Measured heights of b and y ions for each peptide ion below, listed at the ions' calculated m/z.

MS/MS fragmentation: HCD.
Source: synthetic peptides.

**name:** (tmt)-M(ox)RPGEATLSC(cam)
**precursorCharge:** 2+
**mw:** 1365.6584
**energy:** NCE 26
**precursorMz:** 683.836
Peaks
1) 179.048;470 y1
2) 266.081;559 y2
3) 377.206;40 b1
4) 379.165;90 y3
5) 408.715;200 b5^2
6) 444.234;70 b6^2
7) 480.212;50 y4
8) 494.758;200 b7^2
9) 533.307;210 b2
10) 551.300;509 b8^2
11) 594.816;999 b9^2
12) 816.424;60 b5
13) 834.366;250 y8
14) 887.461;50 b6
15) 988.508;60 b7
16) 990.467;70 y9
17) 1101.592;160 b8
18) 1188.624;180 b9
//

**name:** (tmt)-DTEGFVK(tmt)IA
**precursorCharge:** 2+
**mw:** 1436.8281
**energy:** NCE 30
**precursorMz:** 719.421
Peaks
1) 345.197;450 b1
2) 446.245;120 b2
3) 560.397;230 y3
4) 575.287;270 b3
5) 618.355;999 b7^2
6) 632.309;90 b4
7) 659.465;100 y4
8) 674.897;959 b8^2
9) 779.377;150 b5
10) 806.534;40 y5
11) 863.555;140 y6
12) 878.446;120 b6
13) 1093.646;120 y8
//

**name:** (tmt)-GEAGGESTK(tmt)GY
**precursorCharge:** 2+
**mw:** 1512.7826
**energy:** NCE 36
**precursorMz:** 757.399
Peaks
1) 287.192;300 b1
2) 416.234;959 b2
3) 487.271;490 b3
4) 544.293;310 b4
5) 596.361;539 y3
6) 601.314;370 b5
7) 638.351;869 b9^2
8) 666.862;609 b10^2
9) 697.408;280 y4
10) 730.357;999 b6
11) 784.440;839 y5
12) 817.389;490 b7
13) 913.483;190 y6
14) 918.437;380 b8
15) 970.504;350 y7
16) 1027.526;909 y8
17) 1098.563;989 y9
18) 1227.605;220 y10
//

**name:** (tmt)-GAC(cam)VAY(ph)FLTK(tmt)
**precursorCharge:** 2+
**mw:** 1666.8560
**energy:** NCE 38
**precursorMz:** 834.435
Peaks
1) 287.192;330 b1
2) 358.229;450 b2
3) 376.276;999 y1
4) 477.323;639 y2
5) 518.259;749 b3
6) 590.407;340 y3
7) 617.328;589 b4
8) 688.365;589 b5
9) 737.476;350 y4
10) 931.395;400 b6
11) 980.506;150 y5
12) 1051.543;260 y6
13) 1078.463;240 b7
14) 1150.611;100 y7
15) 1191.547;180 b8
16) 1310.642;90 y8
17) 1381.679;30 y9
//

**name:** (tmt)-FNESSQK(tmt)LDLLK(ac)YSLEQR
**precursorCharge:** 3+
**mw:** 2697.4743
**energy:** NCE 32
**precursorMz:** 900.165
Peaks
1) 175.119;140 y1
2) 303.178;340 y2
3) 377.239;110 b1
4) 432.220;30 y3
5) 491.282;30 b2
6) 620.324;70 b3
7) 632.336;80 y5
8) 640.356;160 b7^2
9) 696.898;160 b8^2
10) 754.411;999 b9^2
11) 794.388;30 b5
12) 795.400;130 y6
13) 810.953;210 b10^2
14) 867.496;230 b11^2
15) 889.025;40 y12^2
16) 952.548;270 b12^2
17) 953.054;240 y13^2
18) 965.505;120 y7
19) 1034.080;130 b13^2
20) 1040.086;130 y15^2
21) 1077.596;70 b14^2
22) 1161.629;100 y17^2
23) 1191.673;290 y9
24) 1198.659;130 b16^2
25) 1262.689;60 b17^2
26) 1306.700;50 y10
27) 1419.784;40 y11
//

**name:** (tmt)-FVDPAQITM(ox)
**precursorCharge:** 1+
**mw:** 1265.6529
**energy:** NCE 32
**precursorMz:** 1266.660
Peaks
1) 267.101;10 y2
2) 377.239;110 b1
3) 476.307;110 b2
4) 591.334;999 b3
5) 676.333;30 y6
6) 688.387;40 b4
7) 759.424;120 b5
8) 887.482;320 b6
9) 1000.567;160 b7
10) 1101.614;60 b8
//

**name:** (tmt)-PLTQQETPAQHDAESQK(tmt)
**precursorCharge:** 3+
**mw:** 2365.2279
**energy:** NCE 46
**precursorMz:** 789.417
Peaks
1) 327.223;120 b1
2) 376.276;729 y1
3) 440.307;999 b2
4) 504.334;240 y2
5) 541.355;769 b3
6) 591.366;659 y3
7) 669.413;819 b4
8) 720.409;210 y4
9) 791.446;470 y5
10) 797.472;639 b5
11) 906.473;270 y6
12) 926.514;450 b6
13) 1027.562;250 b7
//

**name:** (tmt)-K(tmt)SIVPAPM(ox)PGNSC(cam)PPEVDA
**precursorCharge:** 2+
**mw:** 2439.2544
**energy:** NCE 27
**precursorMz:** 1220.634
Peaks
1) 530.246;20 y5
2) 587.428;80 b1
3) 627.298;999 y6
4) 674.460;20 b2
5) 783.958;40 b11^2
6) 787.329;90 y7
7) 787.544;110 b3
8) 827.474;40 b12^2
9) 874.361;20 y8
10) 886.613;649 b4
11) 907.489;230 b13^2
12) 956.015;20 b14^2
13) 1054.703;310 b6
14) 1069.063;130 b16^2
15) 1118.597;170 b17^2
16) 1142.478;240 y11
17) 1176.111;190 b18^2
18) 1298.791;220 b8
19) 1386.566;100 y13
20) 1554.656;70 y15
21) 1566.908;30 b11
22) 1653.940;20 b12
23) 1813.970;60 b13
//

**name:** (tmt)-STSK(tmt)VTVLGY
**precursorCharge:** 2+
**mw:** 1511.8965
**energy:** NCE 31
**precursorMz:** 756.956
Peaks
1) 182.081;20 y1
2) 239.103;30 y2
3) 317.202;40 b1
4) 352.187;30 y3
5) 418.250;30 b2
6) 481.308;160 b5^2
7) 505.282;20 b3
8) 531.832;569 b6^2
9) 581.366;969 b7^2
10) 637.908;999 b8^2
11) 666.419;500 b9^2
12) 862.540;30 b4
13) 961.608;50 b5
14) 1008.629;20 y7
15) 1062.656;50 b6
16) 1095.661;30 y8
17) 1161.724;30 b7
18) 1196.709;50 y9
//

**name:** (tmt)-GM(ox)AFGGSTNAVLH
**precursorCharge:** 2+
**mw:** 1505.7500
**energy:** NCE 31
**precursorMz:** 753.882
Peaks
1) 156.077;999 y1
2) 269.161;490 y2
3) 287.192;20 b1
4) 368.229;60 y3
5) 434.227;20 b2
6) 439.266;30 y4
7) 505.264;30 b3
8) 553.309;10 y5
9) 652.333;90 b4
10) 709.354;30 b5
11) 766.376;70 b6
12) 853.408;60 b7
13) 855.432;10 y9
14) 954.455;40 b8
15) 1068.498;60 b9
16) 1139.535;200 b10
17) 1238.604;190 b11
18) 1351.688;130 b12
//